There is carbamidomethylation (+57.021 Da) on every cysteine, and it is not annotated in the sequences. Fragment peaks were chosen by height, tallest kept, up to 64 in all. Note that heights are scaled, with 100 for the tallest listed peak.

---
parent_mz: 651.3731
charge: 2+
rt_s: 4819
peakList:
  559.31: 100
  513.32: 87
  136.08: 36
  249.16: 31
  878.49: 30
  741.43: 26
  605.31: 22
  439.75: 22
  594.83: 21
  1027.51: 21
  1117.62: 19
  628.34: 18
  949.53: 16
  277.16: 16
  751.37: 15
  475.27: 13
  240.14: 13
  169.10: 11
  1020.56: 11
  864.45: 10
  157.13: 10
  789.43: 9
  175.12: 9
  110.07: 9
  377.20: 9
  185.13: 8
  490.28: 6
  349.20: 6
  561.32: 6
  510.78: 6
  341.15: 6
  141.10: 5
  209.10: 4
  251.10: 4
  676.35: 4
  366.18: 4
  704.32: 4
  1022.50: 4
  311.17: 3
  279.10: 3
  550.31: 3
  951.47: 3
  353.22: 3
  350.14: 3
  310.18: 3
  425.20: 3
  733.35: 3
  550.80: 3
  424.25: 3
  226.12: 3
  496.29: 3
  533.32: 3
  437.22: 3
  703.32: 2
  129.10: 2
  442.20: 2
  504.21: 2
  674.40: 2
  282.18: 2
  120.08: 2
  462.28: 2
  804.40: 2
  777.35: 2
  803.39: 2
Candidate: IAPAAHLDPQLR
ID confidence: 99%
Monoisotopic mass: 1300.7252 Da
From protein: Pyruvate carboxylase, mitochondrial (PC, P11498)
Position in protein: 277-288
Taxon: Homo sapiens
Measured neutral mass: 1300.732 Da
Matched peaks:
mz,ion
110.07,Imm-H
141.10,internal AP-CO
157.13,a2
169.10,internal AP
175.12,y1
185.13,b2
209.10,internal AH
226.12,internal PQ
240.14,internal APA
282.18,b3
311.17,internal APAA
341.15,internal DPQ
353.22,b4
366.18,internal HLD
377.20,internal PAAH
424.25,b5
437.22,internal AHLD
439.75,y7 2+
475.27,y8 2+
490.28,internal PAAHL
496.29,y4-NH3
510.78,y9 2+
513.32,y4
533.32,a6
550.31,y10-H2O 2+
550.80,y10-NH3 2+
559.31,y10 2+
561.32,b6
594.83,y11 2+
605.31,internal PAAHLD
628.34,y5
674.40,b7
741.43,y6
789.43,b8
878.49,y7
949.53,y8
1020.56,y9
1117.62,y10

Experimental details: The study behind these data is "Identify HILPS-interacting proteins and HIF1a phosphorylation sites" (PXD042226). Sample from Homo sapiens. The study investigates how the hypoxia-induced long non-coding RNA HILPS promotes cell survival under hypoxia. Proteins bound to biotinylated sense HILPS RNA were compared with an antisense RNA control by pull-down and mass spectrometry. In a separate experiment, in vitro kinase reactions of recombinant GST-HIF1a with active PLK1 (T210D) or kinase-dead PLK1 (K82R) were analysed to map HIF1a phosphorylation sites. Sample conditions: material: RNA pull-down eluate; treatment: bait: biotinylated sense HILPS RNA. Digest: trypsin. The measurements used Q Exactive as the mass spectrometer and HCD for fragmentation.